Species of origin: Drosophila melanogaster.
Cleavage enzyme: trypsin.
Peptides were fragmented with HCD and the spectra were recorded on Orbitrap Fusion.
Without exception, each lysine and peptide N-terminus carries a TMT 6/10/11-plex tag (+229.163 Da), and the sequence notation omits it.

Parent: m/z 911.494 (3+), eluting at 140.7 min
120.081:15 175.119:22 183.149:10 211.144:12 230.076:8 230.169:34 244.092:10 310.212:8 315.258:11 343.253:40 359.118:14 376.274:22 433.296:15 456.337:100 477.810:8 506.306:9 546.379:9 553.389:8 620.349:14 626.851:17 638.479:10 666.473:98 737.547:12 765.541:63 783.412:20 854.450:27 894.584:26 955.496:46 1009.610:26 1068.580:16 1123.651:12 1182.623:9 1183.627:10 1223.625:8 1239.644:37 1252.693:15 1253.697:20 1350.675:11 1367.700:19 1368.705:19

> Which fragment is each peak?
456.337	b2
666.473	b4
765.541	b5
955.496	y8
343.253	b1
1239.644	y11
230.169	cleaved tag
854.450	y7
894.584	b6
1009.610	b7
175.119	y1
783.412	y6
1253.697	b9 13C
1368.705	y12 13C
1367.700	y12
1068.580	y9
1252.693	b9
120.081	Imm-F
620.349	y5
359.118	internal-EDN
1123.651	b8
211.144	internal-LP
737.547	a5
1350.675	y12-NH3
315.258	a1
638.479	a4
244.092	internal-NE
183.149	internal-LP-CO
1183.627	y10 13C
1182.623	y10
506.306	y4
230.076	internal-DN
553.389	b3
310.212	internal-PLV

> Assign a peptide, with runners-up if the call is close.
LLPLVEDNELQGNLTAYNFALR
P(correct): 99%